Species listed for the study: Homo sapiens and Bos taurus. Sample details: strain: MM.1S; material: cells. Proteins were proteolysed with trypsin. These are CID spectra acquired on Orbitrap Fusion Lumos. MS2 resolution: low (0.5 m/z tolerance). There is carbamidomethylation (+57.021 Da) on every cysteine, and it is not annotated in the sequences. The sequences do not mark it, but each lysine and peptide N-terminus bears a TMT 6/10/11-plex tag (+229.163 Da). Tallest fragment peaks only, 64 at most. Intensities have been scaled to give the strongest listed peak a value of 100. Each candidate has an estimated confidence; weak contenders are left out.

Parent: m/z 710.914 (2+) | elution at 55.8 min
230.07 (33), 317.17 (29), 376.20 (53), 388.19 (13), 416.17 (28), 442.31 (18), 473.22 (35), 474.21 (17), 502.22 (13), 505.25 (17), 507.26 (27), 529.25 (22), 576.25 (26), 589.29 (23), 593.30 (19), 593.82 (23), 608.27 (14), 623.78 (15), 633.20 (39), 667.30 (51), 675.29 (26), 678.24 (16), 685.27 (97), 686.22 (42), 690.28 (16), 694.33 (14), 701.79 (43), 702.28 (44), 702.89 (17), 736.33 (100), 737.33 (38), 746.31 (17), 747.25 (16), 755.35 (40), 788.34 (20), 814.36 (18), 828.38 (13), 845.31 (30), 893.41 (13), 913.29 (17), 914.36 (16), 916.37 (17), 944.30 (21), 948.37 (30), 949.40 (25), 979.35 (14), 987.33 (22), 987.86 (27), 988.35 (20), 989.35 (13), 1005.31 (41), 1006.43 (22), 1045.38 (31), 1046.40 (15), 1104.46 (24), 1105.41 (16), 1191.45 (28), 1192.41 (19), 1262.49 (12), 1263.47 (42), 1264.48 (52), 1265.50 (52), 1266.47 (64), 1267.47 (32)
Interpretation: SNAMLVAEK (prob. 99%)
PTMs: only the fixed ones
Elemental formula: C56[13C]8H111N13[15N]2O18S
Monoisotopic mass: 1419.8161 Da
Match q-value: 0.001
Precursor neutral mass: 1419.813 Da
Order not fixed by the main ion series: N2-A3
Interpreted peaks:
ion	m/z
b1	317.17
y1	376.20
b3	502.22
y2	505.25
y3	576.25
b4	633.20
y4	675.29
parent-H2O²⁺	701.79
b5	746.31
y5	788.34
b6-NH3	828.38
b6	845.31
b7	916.37
b8	1045.38
b8+i	1046.40
y8	1104.46
y8+i	1105.41